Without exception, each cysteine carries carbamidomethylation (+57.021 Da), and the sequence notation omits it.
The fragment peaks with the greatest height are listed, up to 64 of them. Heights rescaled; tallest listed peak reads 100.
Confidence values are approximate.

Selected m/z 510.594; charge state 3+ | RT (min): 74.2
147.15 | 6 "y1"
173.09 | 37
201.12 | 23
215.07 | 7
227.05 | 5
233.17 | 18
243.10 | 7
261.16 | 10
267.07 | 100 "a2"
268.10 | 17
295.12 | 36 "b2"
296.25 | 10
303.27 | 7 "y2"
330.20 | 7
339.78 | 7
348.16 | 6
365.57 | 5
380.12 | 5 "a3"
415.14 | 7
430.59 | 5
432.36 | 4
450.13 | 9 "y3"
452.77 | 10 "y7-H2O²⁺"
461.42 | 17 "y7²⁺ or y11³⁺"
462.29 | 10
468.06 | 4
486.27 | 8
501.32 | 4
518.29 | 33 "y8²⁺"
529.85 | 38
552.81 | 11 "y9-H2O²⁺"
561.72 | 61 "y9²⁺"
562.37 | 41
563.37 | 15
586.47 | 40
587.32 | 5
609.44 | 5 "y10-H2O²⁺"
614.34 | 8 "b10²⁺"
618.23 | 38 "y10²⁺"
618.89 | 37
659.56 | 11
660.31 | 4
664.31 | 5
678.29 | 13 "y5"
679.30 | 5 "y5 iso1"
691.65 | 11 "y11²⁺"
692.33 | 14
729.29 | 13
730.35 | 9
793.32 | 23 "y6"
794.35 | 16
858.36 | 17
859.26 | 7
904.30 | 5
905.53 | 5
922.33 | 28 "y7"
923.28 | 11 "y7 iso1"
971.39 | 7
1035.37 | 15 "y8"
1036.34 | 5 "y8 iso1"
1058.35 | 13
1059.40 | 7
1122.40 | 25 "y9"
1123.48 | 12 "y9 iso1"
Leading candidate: FFISLEDDLM[Oxidation]RK
ID confidence: confident, 99%
Close rivals: none in contention
Chemical formula: C69H108N16O21S; Calculated monoisotopic mass: 1528.7596 Da; Intensity explained: 49%; Backbone bonds with an ion: 10 of 11; Source protein: Protein translocase subunit SecA (secA, E8RK69); Observed mass: 1528.760 Da; Order taken from the database: D8-L9

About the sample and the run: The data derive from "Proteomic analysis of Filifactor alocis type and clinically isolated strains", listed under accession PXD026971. Organism(s): Filifactor alocis. Recorded for this sample: material: cells; medium: fastidious anaerobe agar; time: 3 days; extract: tryptic digest (PreOmics iST). For digestion, trypsin was used. Acquisition: HCD on Orbitrap Fusion. Expect fragment mass errors of up to 0.5 m/z.